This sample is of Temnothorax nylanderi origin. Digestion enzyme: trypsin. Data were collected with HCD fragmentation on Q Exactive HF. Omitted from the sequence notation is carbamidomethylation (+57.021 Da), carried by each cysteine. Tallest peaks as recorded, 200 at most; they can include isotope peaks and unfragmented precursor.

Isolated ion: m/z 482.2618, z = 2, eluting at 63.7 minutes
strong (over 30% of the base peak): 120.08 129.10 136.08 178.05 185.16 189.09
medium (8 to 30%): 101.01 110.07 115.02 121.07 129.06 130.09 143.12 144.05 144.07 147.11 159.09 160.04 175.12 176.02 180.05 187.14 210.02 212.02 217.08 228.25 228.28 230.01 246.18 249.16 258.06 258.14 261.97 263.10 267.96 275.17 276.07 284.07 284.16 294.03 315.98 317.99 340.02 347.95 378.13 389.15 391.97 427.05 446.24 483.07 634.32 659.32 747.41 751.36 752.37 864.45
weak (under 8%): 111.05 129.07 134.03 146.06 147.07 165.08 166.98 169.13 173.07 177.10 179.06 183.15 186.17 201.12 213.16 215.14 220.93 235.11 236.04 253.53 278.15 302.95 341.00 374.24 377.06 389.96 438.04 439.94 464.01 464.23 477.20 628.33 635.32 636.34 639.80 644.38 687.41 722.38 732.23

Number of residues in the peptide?
8 residues.

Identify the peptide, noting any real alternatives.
{"VLDFDVQK": "99%"}

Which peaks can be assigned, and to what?
mz,ion
120.08,immonium F
129.10,y1-18
130.09,y1-17
147.11,y1
185.16,a2
186.17,a2+i
213.16,b2
258.14,y2-17
275.17,y2
374.24,y3
636.34,y5
751.36,y6
752.37,y6+i
864.45,y7

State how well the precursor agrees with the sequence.
Calc. m/z 482.2609, error +1.8 ppm.

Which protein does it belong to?
Rieske domain-containing protein (DBV15_05400, A0A4S2JAU7, Temnothorax longispinosus), residues 203 to 210.